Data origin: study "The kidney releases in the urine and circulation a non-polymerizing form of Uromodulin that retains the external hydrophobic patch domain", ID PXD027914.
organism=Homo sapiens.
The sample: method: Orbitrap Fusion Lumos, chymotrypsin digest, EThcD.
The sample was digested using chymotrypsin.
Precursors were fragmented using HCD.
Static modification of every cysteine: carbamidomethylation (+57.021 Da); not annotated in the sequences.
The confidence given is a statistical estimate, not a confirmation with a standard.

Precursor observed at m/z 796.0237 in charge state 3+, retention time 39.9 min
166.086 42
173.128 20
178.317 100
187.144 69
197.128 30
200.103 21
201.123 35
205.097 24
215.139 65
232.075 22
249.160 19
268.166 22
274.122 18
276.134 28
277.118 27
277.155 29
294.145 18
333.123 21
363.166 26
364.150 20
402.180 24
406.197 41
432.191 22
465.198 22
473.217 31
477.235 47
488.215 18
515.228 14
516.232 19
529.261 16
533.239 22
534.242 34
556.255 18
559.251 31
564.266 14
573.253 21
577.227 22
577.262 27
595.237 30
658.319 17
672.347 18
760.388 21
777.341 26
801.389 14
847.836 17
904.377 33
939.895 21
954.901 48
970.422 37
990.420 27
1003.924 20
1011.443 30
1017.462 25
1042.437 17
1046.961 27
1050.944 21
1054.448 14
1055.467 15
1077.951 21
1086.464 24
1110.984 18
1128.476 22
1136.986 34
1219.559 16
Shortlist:
#1 ITANEANHNSN(+0.98)TTTDEHGLAQF	35%
#2 ITANEANHN(+0.98)SNTTTDEHGLAQF	30%
#3 ITANEAN(+0.98)HNSNTTTDEHGLAQF	30%
The site of the modification is ambiguous.
Source protein: Alpha-2-macroglobulin (A2M, Q7SIH1); Species: Bos taurus
Ions assigned for the leading candidate:
166.086 42 y1+
173.128 20 unassigned
178.317 100 unassigned
187.144 69 a2+
197.128 30 b2-H2O+
200.103 21 unassigned
201.123 35 unassigned
205.097 24 unassigned
215.139 65 b2+
232.075 22 unassigned
249.160 19 unassigned
268.166 22 b3-H2O+
274.122 18 unassigned
276.134 28 y2-H2O+
277.118 27 y2-NH3+
277.155 29 unassigned
294.145 18 y2+
333.123 21 unassigned
363.166 26 unassigned
364.150 20 unassigned
402.180 24 unassigned
406.197 41 unassigned
432.191 22 unassigned
465.198 22 unassigned
473.217 31 unassigned
477.235 47 unassigned
488.215 18 unassigned
515.228 14 unassigned
516.232 19 unassigned
529.261 16 b5+
533.239 22 unassigned
534.242 34 unassigned
556.255 18 unassigned
559.251 31 unassigned
564.266 14 unassigned
573.253 21 unassigned
577.227 22 unassigned
577.262 27 unassigned
595.237 30 unassigned
658.319 17 unassigned
672.347 18 y6+
760.388 21 unassigned
777.341 26 unassigned
801.389 14 y7+
847.836 17 unassigned
904.377 33 unassigned
939.895 21 unassigned
954.901 48 b18++
970.422 37 unassigned
990.420 27 unassigned
1003.924 20 unassigned
1011.443 30 b19++
1017.462 25 y9+
1042.437 17 y19-NH3++
1046.961 27 b20++
1050.944 21 y19++
1054.448 14 unassigned
1055.467 15 unassigned
1077.951 21 y20-NH3++
1086.464 24 y20++
1110.984 18 b21++
1128.476 22 y21-NH3++
1136.986 34 y21++
1219.559 16 y11+